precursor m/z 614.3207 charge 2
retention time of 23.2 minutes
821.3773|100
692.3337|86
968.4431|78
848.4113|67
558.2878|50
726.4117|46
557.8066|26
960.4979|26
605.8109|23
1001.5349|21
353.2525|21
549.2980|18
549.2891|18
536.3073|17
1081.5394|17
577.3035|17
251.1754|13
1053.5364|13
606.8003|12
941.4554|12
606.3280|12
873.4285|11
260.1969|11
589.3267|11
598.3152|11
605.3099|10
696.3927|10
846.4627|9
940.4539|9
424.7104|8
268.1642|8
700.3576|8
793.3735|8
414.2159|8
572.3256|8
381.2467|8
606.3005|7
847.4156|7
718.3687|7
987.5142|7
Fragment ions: 260.1969 [y2]; 536.3073 [y4]; 577.3035 [b5]; 692.3337 [b6]; 821.3773 [b7]; 968.4431 [b8]; 1081.5394 [b9]; 1053.5364 [y9-H2O]; 940.4539 [a8]; 605.3099 [precursor-H2O++]; 605.8109 [precursor-NH3++]
ID: RSVYADEFIK
Confidence: near certain, 99%
Modifications: none | Mass error: -2.2 ppm | Share of listed intensity explained: 44% | Cleavages seen: 5 of 9 | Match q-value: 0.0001 | Stretches of unproven order: R1-A5

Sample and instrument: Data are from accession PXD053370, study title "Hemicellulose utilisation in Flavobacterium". The sample comes from Flavobacterium sp. F52. Sample conditions: strain: DSM2064 (UW101); material: whole cells; medium: minimal A medium with xyloglucan. Proteins were proteolysed with trypsin. Spectra were acquired on Orbitrap Fusion.